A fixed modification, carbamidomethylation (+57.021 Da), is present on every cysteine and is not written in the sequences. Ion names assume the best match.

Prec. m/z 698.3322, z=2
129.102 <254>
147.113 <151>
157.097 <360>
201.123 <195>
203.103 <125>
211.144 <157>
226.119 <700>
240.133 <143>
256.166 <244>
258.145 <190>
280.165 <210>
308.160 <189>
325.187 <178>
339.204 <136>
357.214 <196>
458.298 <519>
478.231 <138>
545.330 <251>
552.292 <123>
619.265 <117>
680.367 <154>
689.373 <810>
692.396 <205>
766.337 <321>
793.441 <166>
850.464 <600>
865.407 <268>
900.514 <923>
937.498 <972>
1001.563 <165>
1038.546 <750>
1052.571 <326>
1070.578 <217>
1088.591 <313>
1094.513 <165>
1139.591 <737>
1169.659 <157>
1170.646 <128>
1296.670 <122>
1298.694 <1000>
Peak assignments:
mz,ion
147.113,y1
619.265,y5
766.337,y6
865.407,y7
1094.513,y9
129.102,y1-H2O
Suggested sequence: LGMTQVFDENNK
Certainty: 90%
Elemental formula: C59H94N16O21S
Calculated monoisotopic mass: 1394.6500 Da
Precursor error: -0.1 ppm
Intensity explained: 10%
Likely co-fragmented peptide: VGVTTSGTFSPTLK, 2+, precursor 697.88. Ions: b2 157.097, b3 256.166, b4 357.214, y4 458.298, y5 545.330, y6 692.396, y7 793.441, y8 850.464, y9 937.498, y10 1038.546, y11 1139.591

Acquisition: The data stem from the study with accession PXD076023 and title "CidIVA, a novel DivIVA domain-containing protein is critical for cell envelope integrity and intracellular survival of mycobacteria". The sample: organism: Mycobacterium smegmatis; material: cell lysate immunoprecipitate; treatment: anti-FLAG pull-down; time: 12 h growth. The protease used was trypsin. MS instrument: orbitrap | fragmentation: HCD.